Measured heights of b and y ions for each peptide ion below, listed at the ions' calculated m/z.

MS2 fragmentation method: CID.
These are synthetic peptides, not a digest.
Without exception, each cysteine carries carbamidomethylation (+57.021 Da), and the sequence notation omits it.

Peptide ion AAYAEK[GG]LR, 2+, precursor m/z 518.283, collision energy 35
175.119: 5% y1 | 288.203: 11% y2 | 306.145: 13% b3 | 365.714: 2% y5++ | 377.182: 9% b4
447.246: 100% y6++ | 482.764: 9% y7++ | 506.225: 7% b5 | 530.341: 20% y3 | 659.383: 32% y4
730.421: 32% y5 | 748.362: 6% b6 | 861.446: 8% b7 | 893.484: 9% y6

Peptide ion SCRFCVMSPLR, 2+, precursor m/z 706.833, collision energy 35
248.070: 3% b2 | 288.203: 7% y2 | 356.139: 2% b5++ | 385.256: 7% y3 | 404.171: 11% b3
405.673: 9% b6++ | 471.193: 2% b7++ | 472.288: 14% y4 | 505.252: 6% y8++ | 514.709: 1% b8++
551.240: 8% b4 | 563.236: 5% b9++ | 583.302: 5% y9++ | 603.328: 26% y5 | 619.778: 4% b10++
663.317: 18% y10++ | 702.397: 12% y6 | 810.339: 10% b6 | 862.427: 14% y7 | 941.379: 12% b7
1009.496: 100% y8 | 1028.411: 18% b8 | 1125.464: 1% b9 | 1238.548: 18% b10

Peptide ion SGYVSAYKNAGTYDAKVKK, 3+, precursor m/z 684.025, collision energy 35
275.208: 2% y2 | 287.208: 2% y5++ | 308.124: 26% b3 | 344.721: 1% y6++ | 374.276: 3% y3
407.193: 8% b4 | 426.253: 3% y7++ | 476.777: 5% y8++ | 494.225: 3% b5 | 502.371: 3% y4
505.287: 2% y9++ | 521.254: 2% b10++ | 540.806: 3% y10++ | 549.764: 2% b11++ | 565.262: 3% b6
573.408: 14% y5 | 597.828: 4% y11++ | 600.288: 3% b12++ | 661.875: 6% y12++ | 688.435: 2% y6
728.325: 3% b7 | 739.333: 5% b14++ | 743.407: 18% y13++ | 774.852: 2% b15++ | 778.925: 37% y14++
822.441: 100% y15++ | 838.899: 2% b16++ | 851.499: 12% y7 | 856.420: 1% b8 | 871.975: 73% y16++
888.434: 17% b17++ | 952.546: 77% y8 | 953.507: 23% y17++ | 970.463: 3% b9 | 982.018: 2% y18++
1009.568: 8% y9 | 1041.500: 3% b10 | 1080.605: 2% y10 | 1098.521: 3% b11 | 1194.648: 4% y11
1199.569: 4% b12 | 1477.659: 2% b14

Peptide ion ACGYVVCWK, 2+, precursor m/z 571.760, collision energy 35
232.075: 20% b2 | 289.096: 6% b3 | 333.192: 7% y2 | 452.160: 16% b4 | 493.223: 29% y3
536.241: 19% y8++ | 551.228: 23% b5 | 592.291: 35% y4 | 650.297: 18% b6 | 691.360: 39% y5
810.327: 5% b7 | 854.423: 14% y6 | 911.444: 100% y7 | 996.407: 5% b8

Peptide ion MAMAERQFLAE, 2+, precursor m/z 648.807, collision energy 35
203.085: 2% b2 | 219.098: 25% y2 | 332.182: 10% y3 | 334.125: 4% b3 | 405.162: 3% b4
479.250: 8% y4 | 482.248: 1% y8++ | 483.220: 7% b8++ | 534.205: 4% b5 | 539.762: 53% b9++
547.769: 16% y9++ | 575.281: 66% b10++ | 583.287: 5% y10++ | 607.309: 5% y5 | 690.306: 8% b6
763.410: 11% y6 | 818.365: 17% b7 | 892.452: 10% y7 | 963.489: 12% y8 | 965.433: 34% b8
1078.517: 100% b9 | 1094.530: 7% y9 | 1149.554: 14% b10 | 1165.567: 1% y10

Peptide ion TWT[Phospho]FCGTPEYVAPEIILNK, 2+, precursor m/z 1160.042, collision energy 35
374.240: 4% y3 | 469.148: 2% b3 | 487.324: 8% y4 | 600.408: 6% y5 | 693.387: 1% y12++
729.451: 2% y6 | 772.422: 2% y14++ | 776.247: 3% b5 | 826.503: 60% y7 | 833.269: 1% b6
852.437: 1% y15++ | 897.540: 68% y8 | 925.971: 5% y16++ | 934.316: 3% b7 | 996.609: 18% y9
1016.479: 2% y17++ | 1031.369: 2% b8 | 1109.518: 4% y18++ | 1288.715: 3% y11 | 1385.767: 100% y12
1422.544: 6% b11 | 1486.815: 3% y13 | 1493.581: 5% b12 | 1543.837: 16% y14 | 1703.867: 12% y15
1719.676: 1% b14 | 1832.760: 3% b15 | 1850.936: 3% y16 | 1945.844: 3% b16

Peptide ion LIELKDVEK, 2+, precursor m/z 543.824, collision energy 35
227.175: 35% b2 | 245.629: 3% y4++ | 356.218: 3% b3 | 356.716: 1% b6++ | 430.740: 35% y7++
469.302: 11% b4 | 487.282: 5% y8++ | 618.346: 29% y5 | 860.472: 100% y7 | 940.535: 13% b8
973.556: 3% y8

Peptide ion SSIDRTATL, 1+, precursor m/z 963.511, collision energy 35
403.182: 4% b4 | 559.283: 21% b5 | 561.336: 100% y5 | 660.331: 8% b6 | 676.362: 5% y6
731.368: 7% b7 | 789.446: 3% y7 | 832.416: 23% b8 | 876.479: 3% y8

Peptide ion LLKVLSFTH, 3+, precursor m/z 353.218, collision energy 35
129.066: 6% y2++ | 156.077: 6% y1 | 202.600: 4% y3++ | 227.175: 20% b2 | 246.116: 15% y4++
257.124: 7% y2 | 284.215: 18% b5++ | 302.658: 5% y5++ | 327.731: 10% b6++ | 404.193: 22% y3
416.240: 100% y7++ | 454.339: 8% b4 | 472.782: 91% y8++ | 491.225: 46% y4 | 567.423: 6% b5
604.309: 4% y5 | 654.455: 2% b6 | 703.377: 7% y6

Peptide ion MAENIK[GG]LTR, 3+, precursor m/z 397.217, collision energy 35
175.119: 18% y1 | 203.085: 10% b2 | 276.167: 31% y2 | 316.198: 36% y4++ | 332.127: 7% b3
372.740: 32% y5++ | 389.251: 86% y3 | 401.200: 2% b6++ | 429.761: 17% y6++ | 446.170: 11% b4
457.742: 4% b7++ | 494.283: 41% y7++ | 508.266: 3% b8++ | 529.801: 100% y8++ | 559.254: 22% b5
631.389: 11% y4 | 744.473: 2% y5 | 801.392: 2% b6 | 858.516: 2% y6

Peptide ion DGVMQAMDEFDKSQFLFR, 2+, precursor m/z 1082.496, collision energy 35
435.271: 3% y3 | 582.340: 6% y4 | 602.260: 3% b6 | 710.398: 11% y5 | 716.349: 3% y11++
733.301: 6% b7 | 781.869: 6% y12++ | 797.430: 20% y6 | 817.388: 9% y13++ | 848.328: 6% b8
881.417: 6% y14++ | 925.525: 40% y7 | 946.937: 100% y15++ | 977.370: 9% b9 | 995.440: 6% b17++
996.471: 9% y16++ | 1024.982: 69% y17++ | 1040.552: 20% y8 | 1124.439: 3% b10 | 1187.621: 17% y9
1239.466: 6% b11 | 1316.663: 26% y10 | 1367.561: 3% b12 | 1431.690: 23% y11 | 1454.593: 6% b13
1562.731: 17% y12 | 1633.768: 14% y13

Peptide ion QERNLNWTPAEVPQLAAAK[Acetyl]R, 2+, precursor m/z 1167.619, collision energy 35
414.210: 4% b3 | 416.262: 2% y3 | 487.299: 8% y4 | 528.253: 2% b4 | 558.336: 5% y5
562.825: 2% y10++ | 598.343: 2% y11++ | 641.337: 3% b5 | 670.323: 2% b11++ | 671.420: 4% y6
697.394: 2% y13++ | 719.857: 2% b12++ | 755.379: 6% b6 | 768.384: 2% b13++ | 790.433: 3% y14++
799.478: 2% y7 | 832.413: 3% b14++ | 847.455: 2% y15++ | 888.955: 4% b15++ | 896.531: 66% y8
903.997: 3% y16++ | 924.474: 5% b16++ | 941.459: 16% b7 | 959.992: 2% b17++ | 961.018: 9% y17++
995.600: 88% y9 | 1039.069: 100% y18++ | 1042.506: 14% b8 | 1080.563: 11% b19++ | 1103.590: 49% y19++
1124.642: 21% y10 | 1139.559: 11% b9 | 1195.679: 4% y11 | 1210.596: 6% b10 | 1292.732: 81% y12
1339.639: 60% b11 | 1393.780: 33% y13 | 1438.707: 21% b12 | 1535.760: 4% b13 | 1579.859: 26% y14
1663.819: 4% b14 | 1693.902: 12% y15 | 1776.903: 2% b15 | 1806.986: 7% y16 | 1847.940: 3% b16
1918.977: 4% b17 | 1921.029: 13% y17 | 1990.014: 6% b18

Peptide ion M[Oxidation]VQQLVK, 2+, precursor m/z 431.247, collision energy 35
147.113: 35% y1 | 246.181: 24% y2 | 247.111: 30% b2 | 359.265: 9% y3 | 375.170: 13% b3
487.324: 22% y4 | 503.228: 6% b4 | 615.382: 100% y5 | 616.312: 41% b5 | 714.451: 11% y6
715.381: 74% b6